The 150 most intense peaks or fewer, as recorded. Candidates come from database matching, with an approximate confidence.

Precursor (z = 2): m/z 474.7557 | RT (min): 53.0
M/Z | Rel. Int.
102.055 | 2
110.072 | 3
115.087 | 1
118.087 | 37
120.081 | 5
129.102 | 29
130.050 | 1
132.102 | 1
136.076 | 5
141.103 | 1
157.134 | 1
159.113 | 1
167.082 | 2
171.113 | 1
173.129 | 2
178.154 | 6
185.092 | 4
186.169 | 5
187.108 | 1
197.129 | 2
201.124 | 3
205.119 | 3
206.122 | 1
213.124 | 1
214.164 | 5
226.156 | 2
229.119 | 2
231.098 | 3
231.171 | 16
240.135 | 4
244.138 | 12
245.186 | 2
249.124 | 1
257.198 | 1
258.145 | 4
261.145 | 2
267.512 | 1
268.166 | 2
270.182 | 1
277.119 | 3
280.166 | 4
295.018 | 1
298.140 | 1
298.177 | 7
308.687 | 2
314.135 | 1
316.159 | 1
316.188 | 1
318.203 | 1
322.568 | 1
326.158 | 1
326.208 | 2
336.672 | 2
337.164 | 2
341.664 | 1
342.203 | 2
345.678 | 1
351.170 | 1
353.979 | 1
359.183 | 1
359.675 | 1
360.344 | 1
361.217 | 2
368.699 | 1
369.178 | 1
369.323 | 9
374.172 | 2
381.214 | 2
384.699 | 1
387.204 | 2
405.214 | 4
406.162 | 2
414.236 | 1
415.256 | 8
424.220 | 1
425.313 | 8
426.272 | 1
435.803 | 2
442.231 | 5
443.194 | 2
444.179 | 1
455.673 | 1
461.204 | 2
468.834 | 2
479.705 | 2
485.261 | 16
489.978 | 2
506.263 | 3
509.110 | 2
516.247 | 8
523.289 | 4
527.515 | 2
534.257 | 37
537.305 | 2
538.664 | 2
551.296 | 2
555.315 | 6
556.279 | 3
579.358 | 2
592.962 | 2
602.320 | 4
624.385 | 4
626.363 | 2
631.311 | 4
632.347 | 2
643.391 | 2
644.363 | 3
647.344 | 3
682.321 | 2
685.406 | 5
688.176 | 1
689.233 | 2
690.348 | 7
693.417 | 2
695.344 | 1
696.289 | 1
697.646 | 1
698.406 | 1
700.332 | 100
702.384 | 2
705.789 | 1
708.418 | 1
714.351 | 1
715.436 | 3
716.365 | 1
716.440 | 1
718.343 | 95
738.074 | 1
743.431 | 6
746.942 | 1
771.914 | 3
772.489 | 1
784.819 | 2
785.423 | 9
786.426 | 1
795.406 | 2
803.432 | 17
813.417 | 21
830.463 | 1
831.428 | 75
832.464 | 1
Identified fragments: {"118.087": "y1 +V", "231.171": "y2 +L", "318.203": "y3 +S", "415.256": "y4 +P", "258.145": "b2 +KE", "405.214": "b3 +F", "534.257": "b4 +E", "631.311": "b5 +P", "316.159": "b5²⁺", "718.343": "b6 +S", "359.675": "b6²⁺", "831.428": "b7 +L", "240.135": "b2-H2O", "387.204": "b3-H2O", "516.247": "b4-H2O", "700.332": "b6-H2O", "813.417": "b7-H2O", "506.263": "a4", "690.348": "a6", "803.432": "a7", "167.082": "int(PS-H2O)", "173.129": "int(SL-CO)", "185.092": "int(PS)", "201.124": "int(SL)", "249.124": "int(EF-CO)", "277.119": "int(EF)", "280.166": "int(PSL-H2O)", "298.177": "int(PSL)", "314.135": "int(EPS)", "374.172": "int(FEP)", "406.162": "int(EFE)", "461.204": "int(FEPS)", "102.055": "imm(E)", "120.081": "imm(F)"}
Possible sequences:
#1 KEFEPSLV, probability 99%
Chemical formula: C44H69N9O14; Monoisotopic mass: 947.4964 Da; Precursor mass error: +0.5 ppm; Bonds covered: 6 of 7; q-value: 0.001; Protein: Endoplasmic reticulum transmembrane helix translocase (ATP13A1, Q9HD20); Protein positions: 1092-1099; Order taken from the database: K1-E2

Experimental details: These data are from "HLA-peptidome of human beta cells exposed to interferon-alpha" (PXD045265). Organism: Homo sapiens. No protease was used to prepare these peptides. Acquisition was done on Q Exactive HF.